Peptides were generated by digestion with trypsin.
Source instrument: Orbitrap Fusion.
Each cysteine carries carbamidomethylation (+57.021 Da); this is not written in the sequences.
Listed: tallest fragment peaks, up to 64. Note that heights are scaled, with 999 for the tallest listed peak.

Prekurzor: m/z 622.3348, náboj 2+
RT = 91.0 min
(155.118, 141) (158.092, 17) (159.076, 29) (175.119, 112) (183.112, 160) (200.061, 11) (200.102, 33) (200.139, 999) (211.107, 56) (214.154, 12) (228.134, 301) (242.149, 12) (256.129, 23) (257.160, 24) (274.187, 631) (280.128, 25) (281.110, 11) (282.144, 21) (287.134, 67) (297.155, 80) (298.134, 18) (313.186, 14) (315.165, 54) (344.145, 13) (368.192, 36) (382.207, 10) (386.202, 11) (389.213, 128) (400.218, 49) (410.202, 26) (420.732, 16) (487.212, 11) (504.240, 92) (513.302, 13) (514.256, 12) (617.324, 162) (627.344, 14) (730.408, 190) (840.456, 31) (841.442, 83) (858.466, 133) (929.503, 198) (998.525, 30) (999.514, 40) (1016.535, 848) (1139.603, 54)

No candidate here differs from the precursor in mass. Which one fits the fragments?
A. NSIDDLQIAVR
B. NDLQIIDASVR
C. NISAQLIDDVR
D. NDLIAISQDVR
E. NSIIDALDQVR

Option C: NISAQLIDDVR.

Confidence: 99%
Assignments:
158.092 → y1-17
159.076 → int. SA
175.119 → y1
200.102 → int. AQ
200.139 → a2
211.107 → b2-17
214.154 → int. QL-28
228.134 → b2
242.149 → int. QL
257.160 → y2-17
274.187 → y2
287.134 → int. SAQ
297.155 → b3-18
313.186 → int. AQL
315.165 → b3
344.145 → int. IDD
368.192 → b4-18
386.202 → b4
389.213 → y3
400.218 → int. ISAQ
420.732 → y7-18^2
487.212 → y4-17
504.240 → y4
514.256 → b5
617.324 → y5
627.344 → b6
730.408 → y6
840.456 → y7-18
841.442 → y7-17
858.466 → y7
929.503 → y8
998.525 → y9-18
999.514 → y9-17
1016.535 → y9